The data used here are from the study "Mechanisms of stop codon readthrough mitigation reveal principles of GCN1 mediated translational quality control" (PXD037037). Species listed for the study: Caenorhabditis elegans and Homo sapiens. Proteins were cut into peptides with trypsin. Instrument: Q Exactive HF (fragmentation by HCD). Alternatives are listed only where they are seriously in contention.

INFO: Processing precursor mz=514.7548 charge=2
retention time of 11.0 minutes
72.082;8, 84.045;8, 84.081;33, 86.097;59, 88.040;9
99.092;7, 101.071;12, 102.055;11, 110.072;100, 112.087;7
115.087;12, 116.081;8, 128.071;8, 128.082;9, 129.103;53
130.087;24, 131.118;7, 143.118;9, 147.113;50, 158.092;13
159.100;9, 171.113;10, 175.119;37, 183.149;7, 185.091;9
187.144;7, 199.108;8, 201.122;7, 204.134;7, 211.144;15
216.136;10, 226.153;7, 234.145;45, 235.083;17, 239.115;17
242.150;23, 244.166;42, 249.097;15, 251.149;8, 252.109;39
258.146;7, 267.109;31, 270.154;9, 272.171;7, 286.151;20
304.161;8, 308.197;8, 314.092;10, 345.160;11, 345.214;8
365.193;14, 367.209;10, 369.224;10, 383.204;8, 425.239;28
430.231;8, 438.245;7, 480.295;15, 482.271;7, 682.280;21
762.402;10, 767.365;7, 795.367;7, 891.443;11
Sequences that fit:
* HEEATGGISK [99%]
Precursor mass error: +1.6 ppm | Bonds covered: 5 of 9 | Measured neutral mass: 1027.495 Da | Residues whose order the peaks leave open: E3-G7
Peak identities:
| m/z | ion |
|---|---|
| 110.07 | immonium H |
| 86.10 | immonium L/I |
| 129.10 | y1-H2O |
| 147.11 | y1 |
| 234.15 | y2 |
| 84.08 | immonium K-NH3 |
| 267.11 | b2 |
| 130.09 | y1-NH3 |
| 682.28 | b7 |
| 239.12 | a2 |
| 249.10 | b2-H2O |
| 891.44 | y9 |
| 102.06 | immonium E |
| 762.40 | y8 |
| 216.14 | y2-H2O |
| 84.05 | immonium E-H2O |
| 258.15 | internal GIS |
| 795.37 | b8 |
| 767.37 | a8 |